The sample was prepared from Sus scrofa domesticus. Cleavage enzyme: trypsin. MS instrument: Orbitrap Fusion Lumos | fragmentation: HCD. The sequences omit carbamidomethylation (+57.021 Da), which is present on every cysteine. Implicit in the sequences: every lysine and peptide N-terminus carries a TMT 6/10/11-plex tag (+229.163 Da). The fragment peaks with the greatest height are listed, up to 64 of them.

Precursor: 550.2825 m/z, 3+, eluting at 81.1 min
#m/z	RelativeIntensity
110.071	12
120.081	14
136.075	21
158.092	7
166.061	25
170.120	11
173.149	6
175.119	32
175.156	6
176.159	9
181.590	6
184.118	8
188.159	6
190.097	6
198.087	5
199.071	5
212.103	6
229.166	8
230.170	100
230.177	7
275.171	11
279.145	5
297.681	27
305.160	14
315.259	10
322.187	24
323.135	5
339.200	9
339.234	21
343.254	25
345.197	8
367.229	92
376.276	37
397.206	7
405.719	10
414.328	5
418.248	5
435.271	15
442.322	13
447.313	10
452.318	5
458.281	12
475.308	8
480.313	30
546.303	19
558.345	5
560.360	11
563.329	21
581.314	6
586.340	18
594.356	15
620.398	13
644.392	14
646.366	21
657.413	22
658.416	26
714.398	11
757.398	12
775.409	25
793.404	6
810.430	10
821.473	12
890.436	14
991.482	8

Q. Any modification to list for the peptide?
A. Yes, oxidation on M7.

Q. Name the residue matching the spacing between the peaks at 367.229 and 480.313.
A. Gap: 113.084 | Match: leucine or isoleucine (L/I) | Residue mass: 113.084

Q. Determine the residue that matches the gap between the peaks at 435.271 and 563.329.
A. The match is glutamine (Q): gap 128.058, residue mass 128.059.

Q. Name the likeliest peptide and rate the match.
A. {"HLNTDEM(ox)QIFR": "secure"}

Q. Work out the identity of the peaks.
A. 175.119 is y1, 322.187 is y2, 435.271 is y3, 563.329 is y4, 367.229 is b1, 184.118 is b1^2, 480.313 is b2, 594.356 is b3, 297.681 is b3^2, 810.430 is b5, 405.719 is b5^2, 158.092 is y1-NH3, 305.160 is y2-NH3, 418.248 is y3-NH3, 546.303 is y4-NH3, 646.366 is y5-CH4SO, 775.409 is y6-CH4SO, 890.436 is y7-CH4SO, 991.482 is y8-CH4SO, 339.200 is b4-H2O^2, 793.404 is b5-NH3, 397.206 is b5-NH3^2, 339.234 is a1, 452.318 is a2, 110.071 is H immonium, 120.081 is F immonium, 230.170 is intact tag

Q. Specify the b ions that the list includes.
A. b1, b2, b3 and b5.